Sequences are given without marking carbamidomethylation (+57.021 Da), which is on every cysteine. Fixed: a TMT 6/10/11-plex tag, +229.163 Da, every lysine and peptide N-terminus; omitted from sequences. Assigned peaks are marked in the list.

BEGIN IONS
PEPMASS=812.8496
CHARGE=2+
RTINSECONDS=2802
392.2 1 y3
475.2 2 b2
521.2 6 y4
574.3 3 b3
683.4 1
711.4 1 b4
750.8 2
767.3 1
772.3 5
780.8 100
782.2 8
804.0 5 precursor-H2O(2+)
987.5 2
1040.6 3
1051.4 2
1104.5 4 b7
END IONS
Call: NMVHM[Oxidation]MDECGR (medium, 80%); alternatively NMVHMM[Oxidation]DECGR (very low, 5%)
These differ only in where the modification sits.
Organism: Paratrimastix pyriformis

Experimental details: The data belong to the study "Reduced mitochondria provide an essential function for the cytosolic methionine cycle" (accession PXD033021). Species sampled: Paratrimastix pyriformis. Sample conditions: material: cells; tmt channels: differential centrifugation subcellular fractions (LOPIT). Proteolytic enzyme: trypsin. Acquisition details: instrument Orbitrap Fusion, fragmentation CID. Fragment tolerance: 0.5 m/z.